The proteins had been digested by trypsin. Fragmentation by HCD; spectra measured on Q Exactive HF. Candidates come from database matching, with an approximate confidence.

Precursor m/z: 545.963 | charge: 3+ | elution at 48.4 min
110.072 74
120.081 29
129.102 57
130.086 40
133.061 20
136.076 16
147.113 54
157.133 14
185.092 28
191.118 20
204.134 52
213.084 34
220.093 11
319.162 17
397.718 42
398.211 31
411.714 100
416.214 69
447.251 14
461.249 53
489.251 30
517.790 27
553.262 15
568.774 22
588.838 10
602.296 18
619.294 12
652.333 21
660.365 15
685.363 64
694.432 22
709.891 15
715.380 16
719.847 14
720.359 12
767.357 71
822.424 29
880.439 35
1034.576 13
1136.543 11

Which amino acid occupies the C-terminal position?
That is lysine (K).

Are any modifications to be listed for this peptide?
No, none.

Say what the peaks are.
y1 +K at 147.113, y2 +G at 204.134, y3 +D at 319.162, y4 +P at 416.214, y5 +W at 602.296, y6 +I at 715.380, b6 at 685.363, b7 +H at 822.424, b7^2 at 411.714, b8^2 +V at 461.249, b9 +I at 1034.576, b9^2 at 517.790, y1-H2O at 129.102, y1-NH3 at 130.086, b2-NH3^2 at 120.081, imm(H) at 110.072

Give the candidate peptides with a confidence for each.
VRSQVDHVIWPDGK (good)
Probable second peptide in the scan: DPIDVNYEK, 2+, precursor 546.77. Ions: y4 at 553.262, y5 at 652.333, y6 at 767.357, y7 at 880.439